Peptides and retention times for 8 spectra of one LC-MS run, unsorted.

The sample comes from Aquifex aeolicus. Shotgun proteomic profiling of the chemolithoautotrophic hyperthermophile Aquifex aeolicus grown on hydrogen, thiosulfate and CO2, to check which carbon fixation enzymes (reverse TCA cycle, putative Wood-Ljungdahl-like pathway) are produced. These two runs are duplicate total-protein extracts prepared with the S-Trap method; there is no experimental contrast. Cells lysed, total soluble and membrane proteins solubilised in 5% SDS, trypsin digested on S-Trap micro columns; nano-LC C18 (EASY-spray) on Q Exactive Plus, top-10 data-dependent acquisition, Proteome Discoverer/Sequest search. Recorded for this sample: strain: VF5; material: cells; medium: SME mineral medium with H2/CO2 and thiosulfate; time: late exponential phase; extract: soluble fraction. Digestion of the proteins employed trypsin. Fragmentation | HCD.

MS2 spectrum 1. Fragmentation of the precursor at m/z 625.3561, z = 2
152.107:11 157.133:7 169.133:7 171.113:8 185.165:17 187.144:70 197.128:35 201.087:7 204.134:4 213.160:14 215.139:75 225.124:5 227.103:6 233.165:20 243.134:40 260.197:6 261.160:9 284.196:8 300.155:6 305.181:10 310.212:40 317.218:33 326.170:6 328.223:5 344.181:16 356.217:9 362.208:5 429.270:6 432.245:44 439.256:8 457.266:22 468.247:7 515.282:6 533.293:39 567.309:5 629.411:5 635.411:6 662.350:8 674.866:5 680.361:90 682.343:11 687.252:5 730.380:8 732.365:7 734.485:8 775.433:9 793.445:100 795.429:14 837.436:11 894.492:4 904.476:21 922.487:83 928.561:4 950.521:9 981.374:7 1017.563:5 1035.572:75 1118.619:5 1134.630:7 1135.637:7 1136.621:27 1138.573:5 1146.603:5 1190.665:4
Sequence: LTLEIFTN(deam)GIK (confidence 99%)
What each peak is:
152.107 11 unknown
157.133 7 unknown
169.133 7 unknown
171.113 8 internal GI
185.165 17 unknown
187.144 70 a2+
197.128 35 b2-H2O+
201.087 7 unknown
204.134 4 unknown
213.160 14 unknown
215.139 75 b2+
225.124 5 internal LE-H2O
227.103 6 unknown
233.165 20 internal IF-CO
243.134 40 internal LE
260.197 6 y2+
261.160 9 internal IF
284.196 8 unknown
300.155 6 unknown
305.181 10 unknown
310.212 40 b3-H2O+
317.218 33 y3+
326.170 6 internal TLE-H2O
328.223 5 b3+
344.181 16 internal TLE
356.217 9 internal LEI
362.208 5 internal IFT
429.270 6 a4+
432.245 44 y4+
439.256 8 b4-H2O+
457.266 22 b4+
468.247 7 unknown
515.282 6 y5-H2O+
533.293 39 y5+
567.309 5 unknown
629.411 5 unknown
635.411 6 unknown
662.350 8 y6-H2O+
674.866 5 unknown
680.361 90 y6+
682.343 11 unknown
687.252 5 unknown
730.380 8 unknown
732.365 7 unknown
734.485 8 unknown
775.433 9 y7-H2O+
793.445 100 y7+
795.429 14 unknown
837.436 11 unknown
894.492 4 unknown
904.476 21 y8-H2O+
922.487 83 y8+
928.561 4 unknown
950.521 9 unknown
981.374 7 unknown
1017.563 5 y9-H2O+
1035.572 75 y9+
1118.619 5 y10-H2O+
1134.630 7 unknown
1135.637 7 unknown
1136.621 27 y10+
1138.573 5 unknown
1146.603 5 unknown
1190.665 4 unknown
Elution time: 130.5 minutes

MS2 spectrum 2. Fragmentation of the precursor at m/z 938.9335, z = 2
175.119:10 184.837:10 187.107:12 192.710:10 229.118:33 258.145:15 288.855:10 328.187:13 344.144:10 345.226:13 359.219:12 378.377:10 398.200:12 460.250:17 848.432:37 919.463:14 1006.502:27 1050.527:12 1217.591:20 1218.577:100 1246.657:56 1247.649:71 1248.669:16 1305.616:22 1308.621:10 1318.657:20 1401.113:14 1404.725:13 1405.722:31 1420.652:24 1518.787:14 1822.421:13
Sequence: LDVEDSPN(deam)SAGSMIDAVR (confidence 95%)
What each peak is:
175.119 10 y1+
184.837 10 unknown
187.107 12 unknown
192.710 10 unknown
229.118 33 b2+
258.145 15 unknown
288.855 10 unknown
328.187 13 b3+
344.144 10 internal DVE
345.226 13 y3+
359.219 12 unknown
378.377 10 unknown
398.200 12 unknown
460.250 17 y4+
848.432 37 y8+
919.463 14 y9+
1006.502 27 y10+
1050.527 12 unknown
1217.591 20 unknown
1218.577 100 y12+
1246.657 56 unknown
1247.649 71 unknown
1248.669 16 unknown
1305.616 22 y13+
1308.621 10 unknown
1318.657 20 unknown
1401.113 14 unknown
1404.725 13 unknown
1405.722 31 unknown
1420.652 24 y14+
1518.787 14 unknown
1822.421 13 unknown
Elution time: 117.3 minutes

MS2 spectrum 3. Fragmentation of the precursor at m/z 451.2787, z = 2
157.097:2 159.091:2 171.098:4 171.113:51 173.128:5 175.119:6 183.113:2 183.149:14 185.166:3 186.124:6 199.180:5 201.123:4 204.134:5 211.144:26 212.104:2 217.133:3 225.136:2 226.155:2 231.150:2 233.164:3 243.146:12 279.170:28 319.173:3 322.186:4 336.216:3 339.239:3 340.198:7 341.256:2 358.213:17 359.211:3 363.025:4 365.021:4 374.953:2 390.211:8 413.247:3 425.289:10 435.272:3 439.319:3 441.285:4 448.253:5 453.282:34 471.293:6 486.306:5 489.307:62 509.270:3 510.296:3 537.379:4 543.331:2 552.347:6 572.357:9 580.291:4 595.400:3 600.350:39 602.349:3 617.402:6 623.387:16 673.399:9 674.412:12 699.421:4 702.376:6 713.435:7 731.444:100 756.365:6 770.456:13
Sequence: AVGGKPIFL (confidence 99%)
What each peak is:
157.097 2 internal VG
159.091 2 unknown
171.098 4 unknown
171.113 51 b2+
173.128 5 unknown
175.119 6 unknown
183.113 2 unknown
183.149 14 internal PI-CO
185.166 3 unknown
186.124 6 internal GK
199.180 5 unknown
201.123 4 unknown
204.134 5 unknown
211.144 26 internal PI
212.104 2 unknown
217.133 3 unknown
225.136 2 unknown
226.155 2 internal KP
231.150 2 unknown
233.164 3 unknown
243.146 12 internal GGK
279.170 28 y2+
319.173 3 unknown
322.186 4 unknown
336.216 3 unknown
339.239 3 internal KPI
340.198 7 internal GGKP
341.256 2 unknown
358.213 17 internal PIF
359.211 3 unknown
363.025 4 unknown
365.021 4 unknown
374.953 2 unknown
390.211 8 unknown
413.247 3 b5+
425.289 10 unknown
435.272 3 unknown
439.319 3 unknown
441.285 4 unknown
448.253 5 unknown
453.282 34 unknown
471.293 6 y4-H2O+
486.306 5 internal KPIF
489.307 62 y4+
509.270 3 unknown
510.296 3 unknown
537.379 4 unknown
543.331 2 unknown
552.347 6 unknown
572.357 9 unknown
580.291 4 unknown
595.400 3 unknown
600.350 39 unknown
602.349 3 unknown
617.402 6 y5+
623.387 16 b7+
673.399 9 unknown
674.412 12 unknown
699.421 4 unknown
702.376 6 unknown
713.435 7 unknown
731.444 100 y7+
756.365 6 unknown
770.456 13 b8+
Elution time: 83.3 minutes

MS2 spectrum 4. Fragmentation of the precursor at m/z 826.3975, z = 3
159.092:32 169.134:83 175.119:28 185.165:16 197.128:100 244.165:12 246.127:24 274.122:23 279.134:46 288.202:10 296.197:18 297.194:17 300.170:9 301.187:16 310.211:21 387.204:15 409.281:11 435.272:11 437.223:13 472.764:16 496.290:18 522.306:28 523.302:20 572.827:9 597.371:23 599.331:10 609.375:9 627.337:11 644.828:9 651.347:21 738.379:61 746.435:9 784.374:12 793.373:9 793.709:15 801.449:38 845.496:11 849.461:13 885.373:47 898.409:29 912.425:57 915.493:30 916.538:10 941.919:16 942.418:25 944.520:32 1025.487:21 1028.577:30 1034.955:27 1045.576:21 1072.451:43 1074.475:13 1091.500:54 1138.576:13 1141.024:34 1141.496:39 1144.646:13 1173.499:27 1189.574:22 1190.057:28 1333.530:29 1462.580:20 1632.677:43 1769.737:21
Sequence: VPVLWIHGLEC(cam)TC(cam)C(pam)SESFIR (confidence 90%)
What each peak is:
159.092 32 imm. W
169.134 83 a2+
175.119 28 y1+
185.165 16 unknown
197.128 100 b2+
244.165 12 unknown
246.127 24 unknown
274.122 23 unknown
279.134 46 unknown
288.202 10 y2+
296.197 18 b3+
297.194 17 unknown
300.170 9 internal LW
301.187 16 unknown
310.211 21 internal PVL
387.204 15 unknown
409.281 11 b4+
435.272 11 y3+
437.223 13 unknown
472.764 16 unknown
496.290 18 internal PVLW
522.306 28 y4+
523.302 20 unknown
572.827 9 b10++
597.371 23 unknown
599.331 10 unknown
609.375 9 internal PVLWI
627.337 11 unknown
644.828 9 unknown
651.347 21 y5+
738.379 61 y6+
746.435 9 internal PVLWIH
784.374 12 unknown
793.373 9 y19+++
793.709 15 y19+++ M+1
801.449 38 unknown
845.496 11 b7+
849.461 13 unknown
885.373 47 y14++
898.409 29 unknown
912.425 57 y7+
915.493 30 unknown
916.538 10 unknown
941.919 16 y15++
942.418 25 y15++ M+1
944.520 32 unknown
1025.487 21 unknown
1028.577 30 unknown
1034.955 27 y16++
1045.576 21 unknown
1072.451 43 y8+
1074.475 13 unknown
1091.500 54 y17++
1138.576 13 unknown
1141.024 34 y18++
1141.496 39 unknown
1144.646 13 b10+
1173.499 27 y9+
1189.574 22 y19++
1190.057 28 unknown
1333.530 29 y10+
1462.580 20 y11+
1632.677 43 y13+
1769.737 21 y14+
Elution time: 131.0 minutes

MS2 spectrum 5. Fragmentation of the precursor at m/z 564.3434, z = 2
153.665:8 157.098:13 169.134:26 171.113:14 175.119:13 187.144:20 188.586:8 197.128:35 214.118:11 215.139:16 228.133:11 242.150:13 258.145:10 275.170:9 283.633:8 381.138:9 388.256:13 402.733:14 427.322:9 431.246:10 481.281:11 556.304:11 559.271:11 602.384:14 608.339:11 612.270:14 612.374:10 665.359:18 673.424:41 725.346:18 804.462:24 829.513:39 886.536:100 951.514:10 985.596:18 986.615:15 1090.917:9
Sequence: AAVGGVATLLQK (confidence 99%)
What each peak is:
153.665 8 unknown
157.098 13 unknown
169.134 26 unknown
171.113 14 unknown
175.119 13 unknown
187.144 20 unknown
188.586 8 unknown
197.128 35 unknown
214.118 11 internal VGG
215.139 16 unknown
228.133 11 internal AVG
242.150 13 b3+
258.145 10 y2-NH3+
275.170 9 y2+
283.633 8 unknown
381.138 9 unknown
388.256 13 y3+
402.733 14 unknown
427.322 9 unknown
431.246 10 unknown
481.281 11 unknown
556.304 11 unknown
559.271 11 unknown
602.384 14 y5+
608.339 11 unknown
612.270 14 unknown
612.374 10 unknown
665.359 18 unknown
673.424 41 y6+
725.346 18 unknown
804.462 24 unknown
829.513 39 y8+
886.536 100 y9+
951.514 10 unknown
985.596 18 y10+
986.615 15 unknown
1090.917 9 unknown
Elution time: 86.5 minutes

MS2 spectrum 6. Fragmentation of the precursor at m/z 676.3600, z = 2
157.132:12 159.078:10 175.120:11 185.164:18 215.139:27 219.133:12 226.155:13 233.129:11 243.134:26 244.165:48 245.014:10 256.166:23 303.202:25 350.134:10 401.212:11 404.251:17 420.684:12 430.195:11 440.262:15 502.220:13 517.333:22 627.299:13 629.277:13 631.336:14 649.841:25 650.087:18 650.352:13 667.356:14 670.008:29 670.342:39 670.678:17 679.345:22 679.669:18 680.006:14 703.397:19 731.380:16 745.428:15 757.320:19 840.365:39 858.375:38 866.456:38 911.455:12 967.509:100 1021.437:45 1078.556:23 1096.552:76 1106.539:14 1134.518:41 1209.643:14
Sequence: AALETYE(cam)ITGVK (confidence 90%)
What each peak is:
157.132 12 unknown
159.078 10 unknown
175.120 11 unknown
185.164 18 unknown
215.139 27 unknown
219.133 12 unknown
226.155 13 unknown
233.129 11 unknown
243.134 26 unknown
244.165 48 unknown
245.014 10 unknown
256.166 23 b3+
303.202 25 y3+
350.134 10 unknown
401.212 11 unknown
404.251 17 y4+
420.684 12 unknown
430.195 11 unknown
440.262 15 unknown
502.220 13 unknown
517.333 22 y5+
627.299 13 unknown
629.277 13 unknown
631.336 14 unknown
649.841 25 unknown
650.087 18 unknown
650.352 13 unknown
667.356 14 p-H2O++
670.008 29 unknown
670.342 39 unknown
670.678 17 unknown
679.345 22 unknown
679.669 18 unknown
680.006 14 unknown
703.397 19 y6+
731.380 16 unknown
745.428 15 unknown
757.320 19 unknown
840.365 39 unknown
858.375 38 unknown
866.456 38 y7+
911.455 12 unknown
967.509 100 y8+
1021.437 45 unknown
1078.556 23 y9-H2O+
1096.552 76 y9+
1106.539 14 b10+
1134.518 41 unknown
1209.643 14 y10+
Elution time: 86.6 minutes

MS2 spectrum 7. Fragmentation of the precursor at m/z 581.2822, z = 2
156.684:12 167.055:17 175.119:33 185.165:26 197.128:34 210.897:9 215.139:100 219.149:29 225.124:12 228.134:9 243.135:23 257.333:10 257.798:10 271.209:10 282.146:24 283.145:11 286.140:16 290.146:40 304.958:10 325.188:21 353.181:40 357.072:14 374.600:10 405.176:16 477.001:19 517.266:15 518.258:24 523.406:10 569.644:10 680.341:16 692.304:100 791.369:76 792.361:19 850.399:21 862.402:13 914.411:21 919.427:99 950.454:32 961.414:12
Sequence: EIGAVC(pam)IDDR (confidence 90%)
What each peak is:
156.684 12 unknown
167.055 17 unknown
175.119 33 y1+
185.165 26 unknown
197.128 34 unknown
210.897 9 unknown
215.139 100 a2+
219.149 29 unknown
225.124 12 b2-H2O+
228.134 9 internal GAV
243.135 23 b2+
257.333 10 unknown
257.798 10 unknown
271.209 10 unknown
282.146 24 b3-H2O+
283.145 11 unknown
286.140 16 unknown
290.146 40 y2+
304.958 10 unknown
325.188 21 unknown
353.181 40 b4-H2O+
357.072 14 unknown
374.600 10 unknown
405.176 16 y3+
477.001 19 unknown
517.266 15 unknown
518.258 24 y4+
523.406 10 unknown
569.644 10 unknown
680.341 16 unknown
692.304 100 y5+
791.369 76 y6+
792.361 19 unknown
850.399 21 unknown
862.402 13 y7+
914.411 21 unknown
919.427 99 y8+
950.454 32 unknown
961.414 12 unknown
Elution time: 67.8 minutes

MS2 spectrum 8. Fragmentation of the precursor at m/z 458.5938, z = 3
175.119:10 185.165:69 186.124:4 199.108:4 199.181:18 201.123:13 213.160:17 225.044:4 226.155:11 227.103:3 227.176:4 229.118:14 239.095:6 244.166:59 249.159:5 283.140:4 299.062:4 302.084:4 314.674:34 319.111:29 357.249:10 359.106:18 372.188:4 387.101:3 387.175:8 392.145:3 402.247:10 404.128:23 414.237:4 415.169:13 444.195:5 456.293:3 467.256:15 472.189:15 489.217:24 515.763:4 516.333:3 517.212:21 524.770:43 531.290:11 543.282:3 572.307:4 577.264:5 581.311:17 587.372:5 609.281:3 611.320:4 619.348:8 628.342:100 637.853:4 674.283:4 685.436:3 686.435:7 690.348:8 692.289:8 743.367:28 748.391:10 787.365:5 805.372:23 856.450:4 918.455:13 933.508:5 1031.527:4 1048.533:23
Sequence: VIIN(deam)GKEFDIPK (confidence 99%)
What each peak is:
175.119 10 unknown
185.165 69 a2+
186.124 4 unknown
199.108 4 unknown
199.181 18 unknown
201.123 13 unknown
213.160 17 b2+
225.044 4 unknown
226.155 11 y2-H2O+
227.103 3 unknown
227.176 4 unknown
229.118 14 unknown
239.095 6 unknown
244.166 59 y2+
249.159 5 unknown
283.140 4 unknown
299.062 4 unknown
302.084 4 unknown
314.674 34 unknown
319.111 29 unknown
357.249 10 y3+
359.106 18 unknown
372.188 4 unknown
387.101 3 unknown
387.175 8 unknown
392.145 3 internal EFD
402.247 10 unknown
404.128 23 unknown
414.237 4 internal IN(deam)GK
415.169 13 unknown
444.195 5 unknown
456.293 3 unknown
467.256 15 y8++
472.189 15 unknown
489.217 24 unknown
515.763 4 y9-H2O++
516.333 3 unknown
517.212 21 unknown
524.770 43 y9++
531.290 11 unknown
543.282 3 unknown
572.307 4 y10-H2O++
577.264 5 unknown
581.311 17 y10++
587.372 5 unknown
609.281 3 unknown
611.320 4 unknown
619.348 8 y5+
628.342 100 unknown
637.853 4 y11++
674.283 4 unknown
685.436 3 unknown
686.435 7 unknown
690.348 8 unknown
692.289 8 unknown
743.367 28 unknown
748.391 10 y6+
787.365 5 unknown
805.372 23 unknown
856.450 4 unknown
918.455 13 unknown
933.508 5 y8+
1031.527 4 unknown
1048.533 23 y9+
Elution time: 99.0 minutes